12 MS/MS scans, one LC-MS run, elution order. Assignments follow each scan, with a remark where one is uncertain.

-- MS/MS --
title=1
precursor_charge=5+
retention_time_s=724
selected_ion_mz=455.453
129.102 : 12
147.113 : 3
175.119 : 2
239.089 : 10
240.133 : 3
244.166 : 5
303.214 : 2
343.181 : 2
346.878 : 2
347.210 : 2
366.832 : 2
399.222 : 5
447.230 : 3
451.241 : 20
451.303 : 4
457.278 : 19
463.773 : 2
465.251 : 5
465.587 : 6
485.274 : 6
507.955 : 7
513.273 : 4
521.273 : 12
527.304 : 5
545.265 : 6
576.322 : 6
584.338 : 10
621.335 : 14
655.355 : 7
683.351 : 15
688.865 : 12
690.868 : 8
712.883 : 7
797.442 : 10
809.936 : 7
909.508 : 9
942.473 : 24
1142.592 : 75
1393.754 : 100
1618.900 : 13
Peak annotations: y12+ = 1393.75; y14+ = 1618.90; y12-NH3++ = 688.87; y10++ = 584.34; y7+ = 797.44; y13+++ = 507.96; y12+++ isotope = 465.59; y7++ = 399.22; y12+++ = 465.25; y9+++ isotope = 347.21; y1+ = 175.12; y9+++ = 346.88; y2+ = 303.21
Peptide matches:
- NQAEIVPKPEEIKGSNHVKR (confidence 0.90)
PTMs: none | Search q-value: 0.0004

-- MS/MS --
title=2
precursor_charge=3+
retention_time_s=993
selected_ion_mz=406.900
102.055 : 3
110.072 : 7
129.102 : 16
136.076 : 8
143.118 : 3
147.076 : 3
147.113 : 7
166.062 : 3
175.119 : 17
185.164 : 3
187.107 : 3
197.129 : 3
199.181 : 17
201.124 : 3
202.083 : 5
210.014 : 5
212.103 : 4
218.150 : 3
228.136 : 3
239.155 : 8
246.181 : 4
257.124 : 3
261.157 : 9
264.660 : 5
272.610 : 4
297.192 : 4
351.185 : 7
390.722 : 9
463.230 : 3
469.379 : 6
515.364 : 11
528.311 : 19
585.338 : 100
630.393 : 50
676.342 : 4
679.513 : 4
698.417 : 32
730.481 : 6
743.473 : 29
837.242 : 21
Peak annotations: y8+ = 698.42; y6+ = 528.31; y1-H2O+ = 129.10; y1+ = 147.11; y6++ = 264.66; y2-NH3+ = 201.12; y2+ = 218.15
Peptide matches:
- SFKSAAVAAPAAK (confidence 0.55)
- YPRASVDIVAK (confidence 0.05)

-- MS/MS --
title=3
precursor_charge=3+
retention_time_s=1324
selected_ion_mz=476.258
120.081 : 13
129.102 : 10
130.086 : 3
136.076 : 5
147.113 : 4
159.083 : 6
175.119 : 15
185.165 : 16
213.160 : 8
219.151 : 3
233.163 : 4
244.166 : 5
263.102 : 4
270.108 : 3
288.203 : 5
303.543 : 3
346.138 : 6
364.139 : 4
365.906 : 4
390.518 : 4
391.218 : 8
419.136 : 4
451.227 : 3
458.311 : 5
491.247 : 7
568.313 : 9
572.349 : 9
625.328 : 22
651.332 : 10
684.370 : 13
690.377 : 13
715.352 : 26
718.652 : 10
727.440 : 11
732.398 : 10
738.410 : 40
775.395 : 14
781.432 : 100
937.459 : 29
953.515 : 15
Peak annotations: no assignments
Peptide matches: no confident match

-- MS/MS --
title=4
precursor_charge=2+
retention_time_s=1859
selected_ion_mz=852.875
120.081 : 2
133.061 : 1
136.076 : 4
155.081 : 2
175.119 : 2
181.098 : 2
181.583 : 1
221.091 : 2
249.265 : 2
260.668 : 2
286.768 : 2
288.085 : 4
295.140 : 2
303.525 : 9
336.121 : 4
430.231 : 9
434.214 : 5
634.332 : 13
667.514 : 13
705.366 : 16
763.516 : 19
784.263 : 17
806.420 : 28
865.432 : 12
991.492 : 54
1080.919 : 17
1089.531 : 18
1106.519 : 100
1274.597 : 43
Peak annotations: no assignments
Peptide matches: no reliable match
Several fragments fit a peptide of similar m/z: YGDDFDGQTASLC(+57.02)VR (2+, m/z 852.37): y1+ = 175.12; b2+ = 221.09; b3+ = 336.12; y5+ = 634.33; y7+ = 806.42; y9+ = 991.49; y10+ = 1106.52

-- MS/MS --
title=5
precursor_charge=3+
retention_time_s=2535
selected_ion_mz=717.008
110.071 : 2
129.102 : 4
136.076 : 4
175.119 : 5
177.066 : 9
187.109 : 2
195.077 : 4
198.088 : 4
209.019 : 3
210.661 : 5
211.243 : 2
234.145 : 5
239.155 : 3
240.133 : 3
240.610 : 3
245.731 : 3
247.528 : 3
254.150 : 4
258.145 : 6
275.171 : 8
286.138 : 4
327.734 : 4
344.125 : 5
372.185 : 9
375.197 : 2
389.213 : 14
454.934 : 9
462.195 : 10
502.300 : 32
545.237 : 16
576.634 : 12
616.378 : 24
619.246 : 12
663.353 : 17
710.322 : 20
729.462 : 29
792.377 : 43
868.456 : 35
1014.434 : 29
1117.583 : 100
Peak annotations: no assignments
Peptide matches: no reliable match

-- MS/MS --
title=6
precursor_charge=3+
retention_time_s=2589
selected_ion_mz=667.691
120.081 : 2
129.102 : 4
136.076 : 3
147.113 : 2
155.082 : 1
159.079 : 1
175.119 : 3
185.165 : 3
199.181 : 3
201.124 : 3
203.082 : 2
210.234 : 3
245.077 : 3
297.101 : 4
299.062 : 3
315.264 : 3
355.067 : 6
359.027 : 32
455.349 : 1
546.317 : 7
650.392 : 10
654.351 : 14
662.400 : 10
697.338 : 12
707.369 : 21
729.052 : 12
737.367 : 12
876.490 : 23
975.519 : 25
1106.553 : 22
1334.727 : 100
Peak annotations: no assignments
Peptide matches: unknown

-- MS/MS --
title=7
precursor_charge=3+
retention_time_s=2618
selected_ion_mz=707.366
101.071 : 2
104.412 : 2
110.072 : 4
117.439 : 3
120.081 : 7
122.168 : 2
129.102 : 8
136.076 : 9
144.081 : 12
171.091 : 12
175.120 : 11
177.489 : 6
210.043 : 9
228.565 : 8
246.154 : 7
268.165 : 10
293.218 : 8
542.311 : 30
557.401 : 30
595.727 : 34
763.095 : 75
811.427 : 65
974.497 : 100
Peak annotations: no assignments
Peptide matches: no peptide assigned

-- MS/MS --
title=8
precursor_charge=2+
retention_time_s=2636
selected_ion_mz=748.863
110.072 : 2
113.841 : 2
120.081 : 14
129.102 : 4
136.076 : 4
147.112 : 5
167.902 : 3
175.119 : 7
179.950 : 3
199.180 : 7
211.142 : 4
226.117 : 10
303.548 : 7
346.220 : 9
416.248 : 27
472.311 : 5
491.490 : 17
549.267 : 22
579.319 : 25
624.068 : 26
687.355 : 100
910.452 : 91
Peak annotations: no assignments
Peptide matches: unassigned

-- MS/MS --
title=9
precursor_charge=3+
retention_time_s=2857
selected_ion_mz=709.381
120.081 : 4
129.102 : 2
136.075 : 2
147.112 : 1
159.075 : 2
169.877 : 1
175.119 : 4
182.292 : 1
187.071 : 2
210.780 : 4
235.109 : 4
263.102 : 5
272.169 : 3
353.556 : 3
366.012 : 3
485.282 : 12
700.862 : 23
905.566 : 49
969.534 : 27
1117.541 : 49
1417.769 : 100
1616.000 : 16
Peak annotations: no assignments
Peptide matches: not identified

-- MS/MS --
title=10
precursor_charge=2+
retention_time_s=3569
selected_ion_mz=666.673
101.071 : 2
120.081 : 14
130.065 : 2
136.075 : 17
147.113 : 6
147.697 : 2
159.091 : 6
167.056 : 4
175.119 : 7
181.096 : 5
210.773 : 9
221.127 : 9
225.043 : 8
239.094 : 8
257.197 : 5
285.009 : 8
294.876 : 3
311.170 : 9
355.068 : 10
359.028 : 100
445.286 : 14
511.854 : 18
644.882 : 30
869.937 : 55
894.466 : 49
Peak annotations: no assignments
Peptide matches: none found

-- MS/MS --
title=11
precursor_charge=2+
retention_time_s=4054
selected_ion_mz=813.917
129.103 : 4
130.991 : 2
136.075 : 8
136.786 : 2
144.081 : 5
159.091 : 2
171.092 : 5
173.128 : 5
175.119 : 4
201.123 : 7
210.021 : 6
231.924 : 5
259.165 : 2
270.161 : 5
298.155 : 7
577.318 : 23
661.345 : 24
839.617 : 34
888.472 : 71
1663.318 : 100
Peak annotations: no assignments
Peptide matches: no reliable match

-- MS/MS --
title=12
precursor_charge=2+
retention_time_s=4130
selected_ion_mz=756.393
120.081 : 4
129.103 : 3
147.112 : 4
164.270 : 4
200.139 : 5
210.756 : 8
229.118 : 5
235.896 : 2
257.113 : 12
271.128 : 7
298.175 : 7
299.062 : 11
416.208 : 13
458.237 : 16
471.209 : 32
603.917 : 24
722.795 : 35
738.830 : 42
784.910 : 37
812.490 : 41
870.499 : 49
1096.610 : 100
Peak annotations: no assignments
Peptide matches: no peptide assigned

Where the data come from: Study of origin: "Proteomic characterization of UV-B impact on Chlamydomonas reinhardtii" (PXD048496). Source species: Chlamydomonas reinhardtii. Sample conditions: material: cells, membrane-enriched pellet; treatment: control (UV-B blocked); time: 16 h; medium: High Salt Medium. Cleaved with trypsin. The peptides were measured on Q Exactive HF.